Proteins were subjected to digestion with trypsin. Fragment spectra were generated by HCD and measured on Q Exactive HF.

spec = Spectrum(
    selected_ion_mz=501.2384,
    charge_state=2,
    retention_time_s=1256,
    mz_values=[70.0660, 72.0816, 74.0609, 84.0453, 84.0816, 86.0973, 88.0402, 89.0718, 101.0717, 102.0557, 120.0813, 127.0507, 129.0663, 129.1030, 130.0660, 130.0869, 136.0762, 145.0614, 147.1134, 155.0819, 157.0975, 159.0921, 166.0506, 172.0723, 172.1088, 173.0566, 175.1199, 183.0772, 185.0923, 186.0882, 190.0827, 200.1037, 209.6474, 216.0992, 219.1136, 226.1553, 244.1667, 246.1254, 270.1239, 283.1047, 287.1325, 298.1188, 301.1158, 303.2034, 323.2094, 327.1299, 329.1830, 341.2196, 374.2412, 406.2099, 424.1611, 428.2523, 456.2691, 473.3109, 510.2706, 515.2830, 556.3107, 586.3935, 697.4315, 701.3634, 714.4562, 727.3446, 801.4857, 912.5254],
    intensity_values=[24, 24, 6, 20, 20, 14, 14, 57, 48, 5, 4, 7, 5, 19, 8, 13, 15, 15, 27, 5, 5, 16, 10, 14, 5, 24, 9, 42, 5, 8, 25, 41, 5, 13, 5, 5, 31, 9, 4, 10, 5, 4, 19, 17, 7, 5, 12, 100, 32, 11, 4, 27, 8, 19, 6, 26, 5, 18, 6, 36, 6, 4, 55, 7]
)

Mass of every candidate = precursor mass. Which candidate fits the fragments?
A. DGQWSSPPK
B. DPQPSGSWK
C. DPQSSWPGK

A: DGQWSSPPK. Matched b and y fragment ions: 8 for A, 1 for B and 1 for C.

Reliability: near certain
Fragment ions: y1 at 147.1134 | y2 at 244.1667 | y3 at 341.2196 | y4 at 428.2523 | y5 at 515.2830 | y6 at 701.3634 | b2 at 173.0566 | b3 at 301.1158 | y1-H2O at 129.1030 | y1-NH3 at 130.0869 | y2-H2O at 226.1553 | y3-H2O at 323.2094 | y7-H2O++ at 406.2099 | b3-H2O at 283.1047 | a1 at 88.0402 | a2 at 145.0614 | immonium P at 70.0660 | immonium Q-NH3 at 84.0453 | immonium K-NH3 at 84.0816 | immonium Q at 101.0717 | immonium W at 159.0921
Probable second peptide in the scan: AQSQLVAGVK [z=2] - b2 at 200.1037 | y3 at 303.2034 | y4 at 374.2412 | y5 at 473.3109 | y6 at 586.3935 | y7 at 714.4562 | y8 at 801.4857